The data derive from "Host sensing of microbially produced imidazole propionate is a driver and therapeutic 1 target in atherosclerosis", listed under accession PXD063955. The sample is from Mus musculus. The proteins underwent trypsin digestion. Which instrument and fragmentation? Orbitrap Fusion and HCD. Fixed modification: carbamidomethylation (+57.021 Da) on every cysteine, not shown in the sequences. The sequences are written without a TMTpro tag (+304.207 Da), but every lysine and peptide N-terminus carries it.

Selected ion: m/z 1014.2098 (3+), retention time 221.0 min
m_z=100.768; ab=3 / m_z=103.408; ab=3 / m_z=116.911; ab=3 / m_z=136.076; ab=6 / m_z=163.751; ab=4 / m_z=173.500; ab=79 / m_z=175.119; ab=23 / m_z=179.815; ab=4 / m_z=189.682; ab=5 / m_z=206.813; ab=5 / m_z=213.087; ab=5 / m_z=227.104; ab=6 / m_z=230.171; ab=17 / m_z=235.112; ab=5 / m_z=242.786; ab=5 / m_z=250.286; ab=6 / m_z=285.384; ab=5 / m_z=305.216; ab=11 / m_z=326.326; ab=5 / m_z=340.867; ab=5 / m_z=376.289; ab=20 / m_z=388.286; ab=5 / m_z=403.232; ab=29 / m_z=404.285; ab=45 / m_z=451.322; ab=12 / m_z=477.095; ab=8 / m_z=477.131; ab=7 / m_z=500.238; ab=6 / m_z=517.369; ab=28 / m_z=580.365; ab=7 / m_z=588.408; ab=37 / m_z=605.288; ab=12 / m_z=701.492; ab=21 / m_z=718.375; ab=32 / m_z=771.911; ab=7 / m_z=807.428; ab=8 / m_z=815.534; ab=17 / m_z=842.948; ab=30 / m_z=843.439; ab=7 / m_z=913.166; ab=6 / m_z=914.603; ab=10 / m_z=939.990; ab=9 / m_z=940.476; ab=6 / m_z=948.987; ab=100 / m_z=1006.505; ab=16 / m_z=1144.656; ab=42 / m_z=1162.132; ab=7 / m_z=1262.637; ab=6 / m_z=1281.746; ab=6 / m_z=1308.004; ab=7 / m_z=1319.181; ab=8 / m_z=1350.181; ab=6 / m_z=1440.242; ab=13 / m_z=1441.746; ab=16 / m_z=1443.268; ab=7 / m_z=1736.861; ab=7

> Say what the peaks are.
y1 +R	175.119
y3 +VE	403.232
y5 +SD	605.288
y6 +I	718.375
y10^2+	771.911
y11^2+ +A	807.428
y12^2+ +A	842.948
y14^2+ +PD	948.987
y15^2+ +D	1006.505
y20^2+	1262.637
y21^2+ +I	1319.181
b1 +V	404.285
b2 +I	517.369
b3 +A	588.408
b4 +I	701.492
b5 +N	815.534
b6 +V	914.603
b8 +DD	1144.656
b16^2+	1162.132
y14-18^2+	939.990
y14-17^2+	940.476
a1	376.289
int. DP	213.087
Imm-Y	136.076
tag ion	305.216

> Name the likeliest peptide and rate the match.
- VIAINVDDPDAANYKDISDVER 0.99

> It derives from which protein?
Inorganic pyrophosphatase (Ppa1, Q9D819), residues 156 to 177.